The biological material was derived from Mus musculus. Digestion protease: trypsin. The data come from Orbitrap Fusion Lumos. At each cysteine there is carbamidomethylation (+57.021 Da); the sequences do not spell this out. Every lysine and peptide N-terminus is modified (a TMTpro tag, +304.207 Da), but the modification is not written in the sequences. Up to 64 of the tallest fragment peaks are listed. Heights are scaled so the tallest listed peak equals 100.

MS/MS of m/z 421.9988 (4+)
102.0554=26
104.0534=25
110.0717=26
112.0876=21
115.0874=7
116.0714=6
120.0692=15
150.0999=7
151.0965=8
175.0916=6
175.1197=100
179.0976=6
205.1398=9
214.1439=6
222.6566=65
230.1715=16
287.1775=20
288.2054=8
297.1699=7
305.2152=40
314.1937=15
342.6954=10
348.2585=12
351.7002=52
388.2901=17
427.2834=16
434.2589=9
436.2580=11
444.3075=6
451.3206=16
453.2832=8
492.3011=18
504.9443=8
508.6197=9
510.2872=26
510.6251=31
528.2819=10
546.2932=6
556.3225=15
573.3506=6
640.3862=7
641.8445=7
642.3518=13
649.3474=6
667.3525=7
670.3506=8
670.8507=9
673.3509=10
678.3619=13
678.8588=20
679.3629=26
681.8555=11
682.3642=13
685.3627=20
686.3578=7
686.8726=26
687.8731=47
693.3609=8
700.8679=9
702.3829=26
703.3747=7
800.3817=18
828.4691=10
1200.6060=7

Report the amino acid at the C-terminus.
Arginine (R)

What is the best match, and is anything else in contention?
MKDEELRR
Certainty: 0.99
Not ruled out: none

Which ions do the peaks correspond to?
102.0554 imm E, 104.0534 imm M, 112.0876 imm R-NH3, 175.1197 y1, 214.1439 y3-NH3++, 222.6566 y3++, 287.1775 y4++, 305.2152 tag ion, 314.1937 y2-NH3, 342.6954 y5-H2O++, 351.7002 y5++, 427.2834 y3-NH3, 436.2580 b1, 444.3075 y3, 492.3011 b3++, 528.2819 int. EELR, 556.3225 y4-NH3, 573.3506 y4, 685.3627 y5-NH3

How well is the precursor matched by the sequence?
Against the calculated m/z of 421.9970, the error is +4.4 ppm.